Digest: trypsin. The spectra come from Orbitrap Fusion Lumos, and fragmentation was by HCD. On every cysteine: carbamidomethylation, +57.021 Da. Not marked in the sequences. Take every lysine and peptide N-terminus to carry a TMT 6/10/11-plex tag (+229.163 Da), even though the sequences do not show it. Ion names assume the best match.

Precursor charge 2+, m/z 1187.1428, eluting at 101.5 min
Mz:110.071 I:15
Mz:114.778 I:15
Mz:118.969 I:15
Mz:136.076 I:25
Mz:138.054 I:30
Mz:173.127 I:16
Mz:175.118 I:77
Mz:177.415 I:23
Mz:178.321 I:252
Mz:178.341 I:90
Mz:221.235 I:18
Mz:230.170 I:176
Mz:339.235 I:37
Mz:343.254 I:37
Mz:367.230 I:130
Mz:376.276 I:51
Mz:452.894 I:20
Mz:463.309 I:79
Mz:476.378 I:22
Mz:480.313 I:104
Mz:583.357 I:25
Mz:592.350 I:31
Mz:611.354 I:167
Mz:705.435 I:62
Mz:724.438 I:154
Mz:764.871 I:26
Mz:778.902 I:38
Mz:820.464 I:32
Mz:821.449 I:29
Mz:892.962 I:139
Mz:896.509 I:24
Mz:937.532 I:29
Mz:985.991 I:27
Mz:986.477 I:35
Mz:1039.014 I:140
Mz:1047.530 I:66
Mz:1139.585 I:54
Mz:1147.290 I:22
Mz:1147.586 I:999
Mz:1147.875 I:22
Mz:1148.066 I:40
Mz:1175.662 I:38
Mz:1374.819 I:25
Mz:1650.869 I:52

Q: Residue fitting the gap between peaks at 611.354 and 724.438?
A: The spacing of 113.084 matches leucine or isoleucine (L/I), whose residue mass is 113.084.

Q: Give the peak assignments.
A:
- 110.071: imm(H)
- 230.170: whole tag
- 339.235: a1
- 367.230: b1
- 376.276: y1
- 463.309: y2
- 480.313: b2
- 583.357: a3
- 592.350: y3
- 611.354: b3
- 705.435: y4
- 724.438: b4
- 820.464: y5

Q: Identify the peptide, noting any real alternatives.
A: HLMLPDFDLLEDIESK
Estimated confidence: 0.99

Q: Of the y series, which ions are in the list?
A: y1, y2, y3, y4 and y5.